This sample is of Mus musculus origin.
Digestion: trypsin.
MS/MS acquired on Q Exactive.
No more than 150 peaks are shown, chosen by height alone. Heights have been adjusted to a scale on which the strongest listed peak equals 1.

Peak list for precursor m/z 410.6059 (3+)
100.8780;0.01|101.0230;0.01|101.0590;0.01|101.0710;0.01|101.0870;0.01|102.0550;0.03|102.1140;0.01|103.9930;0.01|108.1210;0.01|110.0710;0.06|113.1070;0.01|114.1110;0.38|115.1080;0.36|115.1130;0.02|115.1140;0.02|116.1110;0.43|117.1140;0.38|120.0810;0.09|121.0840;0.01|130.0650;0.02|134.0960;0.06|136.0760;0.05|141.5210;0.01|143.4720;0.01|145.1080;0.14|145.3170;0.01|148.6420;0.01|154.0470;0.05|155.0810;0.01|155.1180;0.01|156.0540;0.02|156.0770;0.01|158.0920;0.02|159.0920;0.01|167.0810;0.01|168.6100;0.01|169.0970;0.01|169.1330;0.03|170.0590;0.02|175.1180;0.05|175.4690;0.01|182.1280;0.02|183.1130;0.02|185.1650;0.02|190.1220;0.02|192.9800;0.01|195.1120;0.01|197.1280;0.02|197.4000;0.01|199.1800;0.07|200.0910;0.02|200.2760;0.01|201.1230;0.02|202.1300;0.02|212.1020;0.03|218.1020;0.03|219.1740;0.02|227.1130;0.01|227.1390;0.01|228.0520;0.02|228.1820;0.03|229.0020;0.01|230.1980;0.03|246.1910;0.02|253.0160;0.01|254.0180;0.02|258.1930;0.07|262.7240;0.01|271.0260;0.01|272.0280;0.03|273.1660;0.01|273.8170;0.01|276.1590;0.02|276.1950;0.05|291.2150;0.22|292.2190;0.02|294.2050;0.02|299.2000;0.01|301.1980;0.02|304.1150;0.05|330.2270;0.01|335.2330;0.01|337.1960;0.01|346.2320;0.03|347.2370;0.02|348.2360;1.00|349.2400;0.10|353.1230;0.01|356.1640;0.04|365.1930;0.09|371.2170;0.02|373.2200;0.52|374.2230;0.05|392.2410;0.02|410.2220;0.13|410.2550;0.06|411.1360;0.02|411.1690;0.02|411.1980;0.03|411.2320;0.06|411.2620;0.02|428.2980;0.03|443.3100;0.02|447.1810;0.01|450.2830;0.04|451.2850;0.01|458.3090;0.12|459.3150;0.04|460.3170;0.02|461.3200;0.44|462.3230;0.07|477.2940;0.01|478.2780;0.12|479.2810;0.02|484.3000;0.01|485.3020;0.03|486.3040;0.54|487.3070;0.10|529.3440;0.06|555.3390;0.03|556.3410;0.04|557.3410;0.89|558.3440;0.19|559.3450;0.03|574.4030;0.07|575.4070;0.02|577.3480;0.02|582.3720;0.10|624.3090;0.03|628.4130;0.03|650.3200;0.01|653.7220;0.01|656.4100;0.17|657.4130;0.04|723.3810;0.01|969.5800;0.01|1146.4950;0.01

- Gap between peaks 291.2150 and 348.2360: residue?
  Measured gap 57.0210 versus residue mass 57.0215: a match to glycine (G).

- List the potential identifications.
    (itraq4)-IDLAVLLGK(itraq4) [confident, 99%]

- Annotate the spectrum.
  114.1110: tag reporter; 115.1080: tag reporter; 115.1130: tag reporter; 115.1140: tag reporter; 116.1110: tag reporter; 117.1140: tag reporter; 145.1080: whole tag; 230.1980: a1; 258.1930: b1; 291.2150: y1; 292.2190: y1 13C; 330.2270: y2-H2O; 348.2360: y2; 349.2400: y2 13C; 373.2200: b2; 374.2230: b2 13C; 443.3100: y3-H2O; 458.3090: a3; 459.3150: a3 13C; 460.3170: a3 13C2; 461.3200: y3; 462.3230: y3 13C; 486.3040: b3; 487.3070: b3 13C; 529.3440: a4; 557.3410: b4; 558.3440: b4 13C; 559.3450: b4 13C2; 574.4030: y4; 575.4070: y4 13C; 628.4130: a5; 656.4100: b5; 657.4130: b5 13C

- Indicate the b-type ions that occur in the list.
  b1, b2, b3, b4 and b5.

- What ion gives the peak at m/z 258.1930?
  m/z 258.1930, ion b1, the first residue (I), charge 1+.

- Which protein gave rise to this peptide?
  Ubiquitin-associated protein 2-like (Ubap2l, Q80X50), residues 302 to 310 (other genes whose proteins hold it: 1).